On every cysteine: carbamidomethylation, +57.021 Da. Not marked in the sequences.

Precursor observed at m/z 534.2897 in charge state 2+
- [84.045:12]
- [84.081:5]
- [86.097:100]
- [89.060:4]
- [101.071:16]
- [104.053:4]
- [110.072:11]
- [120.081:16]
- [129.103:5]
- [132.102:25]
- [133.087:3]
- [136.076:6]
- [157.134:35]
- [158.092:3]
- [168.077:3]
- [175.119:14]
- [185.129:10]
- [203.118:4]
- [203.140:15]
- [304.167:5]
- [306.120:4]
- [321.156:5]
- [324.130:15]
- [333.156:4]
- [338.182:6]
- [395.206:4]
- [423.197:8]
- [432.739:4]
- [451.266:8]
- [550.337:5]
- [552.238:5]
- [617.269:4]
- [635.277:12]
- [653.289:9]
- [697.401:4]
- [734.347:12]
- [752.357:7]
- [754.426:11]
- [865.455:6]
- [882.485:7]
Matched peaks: 132.102 = y1, 203.140 = y2, 324.130 = b3, 423.197 = b4, 552.238 = b5, 653.289 = b6, 752.357 = b7, 185.129 = y2-H2O, 306.120 = b3-H2O, 635.277 = b6-H2O, 734.347 = b7-H2O, 395.206 = a4, 84.045 = Imm-E-H2O, 86.097 = Imm-L/I, 110.072 = Imm-H
Best match: EGHVETVLAL
Chance of being right: 0.99
Molecular formula: C47H78N12O16
Bond coverage: 7 of 9
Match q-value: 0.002
Cleavage: one end was not made by the enzyme

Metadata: The digest was prepared with trypsin. Instrument: Q Exactive HF, HCD.